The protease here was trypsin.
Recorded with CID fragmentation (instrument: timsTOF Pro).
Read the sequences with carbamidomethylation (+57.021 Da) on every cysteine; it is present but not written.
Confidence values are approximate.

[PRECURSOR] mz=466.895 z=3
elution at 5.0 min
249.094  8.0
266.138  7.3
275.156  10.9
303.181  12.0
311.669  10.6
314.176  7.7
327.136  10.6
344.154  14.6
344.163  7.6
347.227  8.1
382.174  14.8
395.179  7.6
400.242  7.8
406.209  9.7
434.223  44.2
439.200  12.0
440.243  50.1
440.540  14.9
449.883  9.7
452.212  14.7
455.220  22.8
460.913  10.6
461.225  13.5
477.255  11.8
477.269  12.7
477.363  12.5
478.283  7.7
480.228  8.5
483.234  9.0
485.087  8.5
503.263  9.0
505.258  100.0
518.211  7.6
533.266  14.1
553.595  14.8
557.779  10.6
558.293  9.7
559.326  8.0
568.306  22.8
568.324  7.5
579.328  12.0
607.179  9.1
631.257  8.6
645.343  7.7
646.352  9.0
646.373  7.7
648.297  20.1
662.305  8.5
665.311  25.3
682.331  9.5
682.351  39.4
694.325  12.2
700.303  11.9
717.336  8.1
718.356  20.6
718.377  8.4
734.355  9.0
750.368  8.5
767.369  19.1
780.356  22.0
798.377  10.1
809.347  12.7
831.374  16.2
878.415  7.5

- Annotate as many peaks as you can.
  y2 +QR	303.181
y3 +H	440.243
y4 +Q	568.306
y5 +N	682.331
y8^2+ +APD	483.234
b3 +RYN	434.223
b4 +A	505.258
b6 +PD	717.336
b7 +N	831.374
b8^2+ +Q	480.228
y5-NH3	665.311
y6-NH3	780.356
y7-NH3^2+	439.200
b6-NH3	700.303
precursor-NH3^3+	461.225
int(PDN)	327.136

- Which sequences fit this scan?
  1. RYNAPDNQHQR, 99%

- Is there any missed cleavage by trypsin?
  missed=1; after R1.

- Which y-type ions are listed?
  y2, y3, y4, y5 and y8.